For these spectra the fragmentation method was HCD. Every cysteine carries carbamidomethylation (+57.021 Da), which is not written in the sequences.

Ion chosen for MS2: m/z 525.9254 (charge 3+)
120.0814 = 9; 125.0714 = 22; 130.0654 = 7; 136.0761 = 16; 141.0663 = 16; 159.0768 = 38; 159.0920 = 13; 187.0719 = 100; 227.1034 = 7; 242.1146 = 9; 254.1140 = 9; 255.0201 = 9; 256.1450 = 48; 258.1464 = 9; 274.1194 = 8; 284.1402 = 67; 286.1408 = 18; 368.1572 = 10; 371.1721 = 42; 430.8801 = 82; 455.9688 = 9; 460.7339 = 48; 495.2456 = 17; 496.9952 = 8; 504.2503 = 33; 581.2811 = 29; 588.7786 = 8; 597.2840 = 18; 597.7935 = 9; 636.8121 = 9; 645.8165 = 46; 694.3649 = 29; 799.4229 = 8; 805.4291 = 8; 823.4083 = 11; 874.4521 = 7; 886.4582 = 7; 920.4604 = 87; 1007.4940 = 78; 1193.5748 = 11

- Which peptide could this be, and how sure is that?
  GEVPWSPELGRPHD
Assignment confidence: very high

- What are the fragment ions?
  368.1572  y3
581.2811  y5
694.3649  y6
823.4083  y7
920.4604  y8
460.7339  y8++
1007.4940  y9
504.2503  y9++
1193.5748  y10
597.2840  y10++
645.8165  y11++
430.8801  y11+++
187.0719  b2
286.1408  b3
495.2456  y9-H2O++
588.7786  y10-NH3++
636.8121  y11-H2O++
159.0768  a2
258.1464  a3
227.1034  internal PE
256.1450  internal PW-CO
274.1194  internal WS
284.1402  internal PW
371.1721  internal PWS
159.0920  imm W